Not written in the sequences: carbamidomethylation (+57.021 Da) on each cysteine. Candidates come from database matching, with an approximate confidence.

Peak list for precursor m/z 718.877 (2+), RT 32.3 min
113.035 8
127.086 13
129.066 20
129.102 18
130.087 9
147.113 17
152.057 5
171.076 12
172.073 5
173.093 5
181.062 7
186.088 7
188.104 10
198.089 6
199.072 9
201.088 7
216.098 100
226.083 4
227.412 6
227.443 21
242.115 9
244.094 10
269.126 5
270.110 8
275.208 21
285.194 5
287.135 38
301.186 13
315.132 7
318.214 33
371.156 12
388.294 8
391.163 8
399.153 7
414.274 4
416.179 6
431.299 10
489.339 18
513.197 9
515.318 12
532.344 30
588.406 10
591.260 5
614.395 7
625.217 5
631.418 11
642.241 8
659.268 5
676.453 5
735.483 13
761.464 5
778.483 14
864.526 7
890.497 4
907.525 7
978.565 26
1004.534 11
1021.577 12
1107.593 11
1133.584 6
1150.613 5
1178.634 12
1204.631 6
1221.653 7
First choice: TNAENEFVTIK(carb)K - 0.85; another sequence or form - 0.15
Calculated mass: 1435.7307 Da
From protein: Keratin, type II cytoskeletal 1 (KRT1, P04264)
Protein positions: 278-289
Neutral mass: 1435.739 Da
Order taken from the database: T1-N2
Labelled peaks:
y1 147.11
y2 318.21
y3 431.30
y4 532.34
y5 631.42
y6 778.48
y7 907.53
y8 1021.58
y9 1150.61
y10 1221.65
b2 216.10
b3 287.14
b4 416.18
b6 659.27
y1-H2O 129.10
y1-NH3 130.09
y2-NH3 301.19
y3-NH3 414.27
y4-NH3 515.32
y5-NH3 614.40
y6-NH3 761.46
y7-NH3 890.50
y8-NH3 1004.53
y9-NH3 1133.58
y10-NH3 1204.63
b2-H2O 198.09
b2-NH3 199.07
b3-H2O 269.13
b3-NH3 270.11
b4-NH3 399.15
b5-NH3 513.20
b6-NH3 642.24
a2 188.10
internal AE-CO 173.09
internal NA 186.09
internal AE 201.09
internal EN-H2O 226.08
internal EN 244.09
internal IK(carb) 285.19
internal NAE 315.13
internal NEF 391.16

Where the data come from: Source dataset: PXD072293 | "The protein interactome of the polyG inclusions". The analysed material came from Homo sapiens. The study identifies proteins associated with polyG intranuclear inclusions, relevant to neuronal intranuclear inclusion disease. HEK293T cells expressing nuclear-localized polyG–EGFP were lysed and the inclusions were purified by differential centrifugation and high-salt and sarcosyl washes, then analysed by proteomics. Experimental condition: strain: HEK293T; material: cells; genotype: nuclear polyG-EGFP overexpression; treatment: transfection with polyG-EGFP plasmid; time: 48 hours post transfection; extract: purified sarcosyl-insoluble inclusion fraction. Digestion of the proteins employed trypsin. Instrument: timsTOF Pro; fragmentation: HCD.